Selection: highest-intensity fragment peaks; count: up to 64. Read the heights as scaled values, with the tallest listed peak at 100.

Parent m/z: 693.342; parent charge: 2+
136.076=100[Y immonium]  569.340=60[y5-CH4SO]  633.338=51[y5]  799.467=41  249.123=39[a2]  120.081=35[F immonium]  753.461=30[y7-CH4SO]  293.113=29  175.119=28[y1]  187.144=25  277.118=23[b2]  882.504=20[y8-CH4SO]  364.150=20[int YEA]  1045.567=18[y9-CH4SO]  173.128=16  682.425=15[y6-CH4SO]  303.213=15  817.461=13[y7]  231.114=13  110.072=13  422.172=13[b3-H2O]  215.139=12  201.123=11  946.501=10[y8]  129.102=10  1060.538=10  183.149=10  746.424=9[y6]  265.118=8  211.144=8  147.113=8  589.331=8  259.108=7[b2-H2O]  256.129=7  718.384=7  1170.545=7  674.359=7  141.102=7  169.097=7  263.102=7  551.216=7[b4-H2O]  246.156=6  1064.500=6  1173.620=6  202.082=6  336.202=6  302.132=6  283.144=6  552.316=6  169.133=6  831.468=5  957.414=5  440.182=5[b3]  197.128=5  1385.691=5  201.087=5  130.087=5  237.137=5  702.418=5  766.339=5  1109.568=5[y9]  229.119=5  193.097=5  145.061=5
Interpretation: EFYEAIPM(+15.99)LTR
Certainty: 99%
Elemental formula: C63H96N14O19S; Monoisotopic mass: 1384.6697 Da; Cleavages seen: 6 of 10; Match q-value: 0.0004; Source protein: Epoxide hydrolase (LOC118279322, A0A9R0ET01); Position in protein: 159-169; Order not fixed by the main ion series: E1-F2, P7-T10

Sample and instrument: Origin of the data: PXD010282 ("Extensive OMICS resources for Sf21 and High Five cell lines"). The study covers Spodoptera frugiperda and Trichoplusia ni. Experimental condition: strain: Sf21; material: cells; extract: tryptic peptides, high pH reversed-phase prefractionated; method: MaxQuant Andromeda peak list, HCD FTMS. Proteolysis was carried out with trypsin. Fragment peaks have been charge-reduced to 1+ wherever their charge could be determined.